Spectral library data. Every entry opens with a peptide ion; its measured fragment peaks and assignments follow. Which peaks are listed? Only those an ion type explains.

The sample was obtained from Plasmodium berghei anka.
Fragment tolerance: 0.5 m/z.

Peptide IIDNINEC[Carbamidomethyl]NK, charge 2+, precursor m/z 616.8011
Mz:129.12 h:18 label:y1-H2O
Mz:147.08 h:6 label:y1
Mz:199.18 h:100 label:a2
Mz:227.23 h:22 label:b2
Mz:244.14 h:13 label:y2-NH3
Mz:261.09 h:9 label:y2
Mz:342.17 h:11 label:b3
Mz:404.08 h:10 label:y3-NH3
Mz:421.08 h:24 label:y3
Mz:422.18 h:6 label:y3 isotope
Mz:456.20 h:7 label:b4
Mz:532.19 h:8 label:y4-H2O
Mz:550.18 h:10 label:y4
Mz:569.17 h:9 label:b5
Mz:647.26 h:8 label:y5-NH3
Mz:664.16 h:41 label:y5
Mz:665.21 h:12 label:y5 isotope
Mz:777.33 h:9 label:y6
Mz:891.29 h:16 label:y7
Mz:892.34 h:8 label:y7 isotope
Mz:989.35 h:11 label:y8-NH3
Mz:990.32 h:6 label:y8-NH3 isotope
Mz:1006.41 h:66 label:y8
Mz:1007.40 h:25 label:y8 isotope
Mz:1119.51 h:7 label:y9
Match confidence: 99%

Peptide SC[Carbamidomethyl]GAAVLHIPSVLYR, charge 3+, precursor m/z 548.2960
Mz:136.09 h:6 label:Imm-Y
Mz:175.12 h:7 label:y1
Mz:220.14 h:8 label:a2
Mz:226.19 h:13 label:y3(2+)
Mz:248.12 h:14 label:b2
Mz:305.15 h:6 label:b3
Mz:398.64 h:5 label:b8(2+)
Mz:492.86 h:7 label:y8(2+)
Mz:634.40 h:8 label:y11(2+)
Mz:637.28 h:7 label:y5
Mz:698.32 h:10 label:y13(2+)
Mz:734.36 h:100 label:y6
Mz:735.38 h:38 label:y6 isotope
Mz:769.35 h:5 label:y14-H2O(2+)
Mz:847.43 h:21 label:y7
Mz:848.43 h:9 label:y7 isotope
Mz:984.52 h:20 label:y8
Mz:985.51 h:11 label:y8 isotope
Mz:1097.64 h:7 label:y9
Match confidence: 99%

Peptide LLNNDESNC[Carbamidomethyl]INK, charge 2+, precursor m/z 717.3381
Mz:129.11 h:41 label:y1-H2O
Mz:147.08 h:20 label:y1
Mz:199.14 h:100 label:a2
Mz:227.18 h:36 label:b2
Mz:244.15 h:18 label:y2-NH3
Mz:261.15 h:50 label:y2
Mz:341.17 h:13 label:b3
Mz:374.16 h:16 label:y3
Mz:534.12 h:24 label:y4
Mz:648.25 h:18 label:y5
Mz:699.31 h:12 label:b6
Mz:708.35 h:9 label:p-H2O(2+)
Mz:735.26 h:44 label:y6
Mz:736.31 h:12 label:y6 isotope
Mz:864.29 h:31 label:y7
Mz:865.33 h:12 label:y7 isotope
Mz:979.29 h:26 label:y8
Mz:980.38 h:11 label:y8 isotope
Mz:1093.44 h:14 label:y9
Match confidence: 99%

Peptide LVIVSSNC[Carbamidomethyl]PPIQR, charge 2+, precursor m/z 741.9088
Mz:175.16 h:15 label:y1
Mz:185.14 h:75 label:a2
Mz:213.16 h:100 label:b2
Mz:303.21 h:12 label:y2
Mz:326.23 h:35 label:b3
Mz:425.25 h:6 label:b4
Mz:513.32 h:14 label:y4
Mz:593.28 h:16 label:y5-NH3
Mz:610.34 h:69 label:y5
Mz:611.31 h:16 label:y5 isotope
Mz:770.39 h:19 label:y6
Mz:771.34 h:7 label:y6 isotope
Mz:884.40 h:18 label:y7
Mz:885.39 h:6 label:y7 isotope
Mz:971.43 h:29 label:y8
Mz:972.44 h:11 label:y8 isotope
Mz:1058.49 h:73 label:y9
Mz:1059.54 h:27 label:y9 isotope
Mz:1157.49 h:14 label:y10
Match confidence: 99%

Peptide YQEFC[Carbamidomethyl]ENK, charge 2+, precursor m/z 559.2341
Mz:120.07 h:28 label:Imm-F
Mz:129.11 h:71 label:y1-H2O
Mz:147.11 h:46 label:y1
Mz:244.09 h:18 label:y2-NH3
Mz:261.15 h:36 label:y2
Mz:275.08 h:37 label:b2-NH3
Mz:292.13 h:61 label:b2
Mz:372.15 h:21 label:y3-H2O
Mz:390.20 h:17 label:y3
Mz:468.90 h:32 label:y7-H2O(2+)
Mz:533.18 h:15 label:y4-NH3
Mz:697.21 h:53 label:y5
Mz:698.14 h:16 label:y5 isotope
Mz:808.23 h:22 label:y6-H2O
Mz:826.21 h:100 label:y6
Mz:827.19 h:51 label:y6 isotope
Mz:937.36 h:54 label:y7-NH3
Mz:938.32 h:29 label:y7-NH3 isotope
Match confidence: 99%

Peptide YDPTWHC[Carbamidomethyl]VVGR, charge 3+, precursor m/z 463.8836
Mz:136.01 h:100 label:Imm-Y
Mz:159.07 h:20 label:Imm-W
Mz:175.15 h:9 label:y1
Mz:232.16 h:12 label:y2
Mz:251.10 h:28 label:a2
Mz:279.08 h:16 label:b2
Mz:331.17 h:18 label:y3
Mz:358.18 h:28 label:b3-H2O
Mz:364.33 h:41 label:y6(2+)
Mz:371.36 h:19 label:y9(3+)
Mz:376.18 h:11 label:b3
Mz:430.25 h:15 label:y4
Mz:457.35 h:21 label:y7(2+)
Mz:507.70 h:14 label:y8(2+)
Mz:556.15 h:22 label:y9(2+)
Mz:590.20 h:52 label:y5
Mz:591.23 h:22 label:y5 isotope
Mz:727.28 h:45 label:y6
Mz:728.31 h:17 label:y6 isotope
Mz:913.36 h:17 label:y7
Match confidence: 99%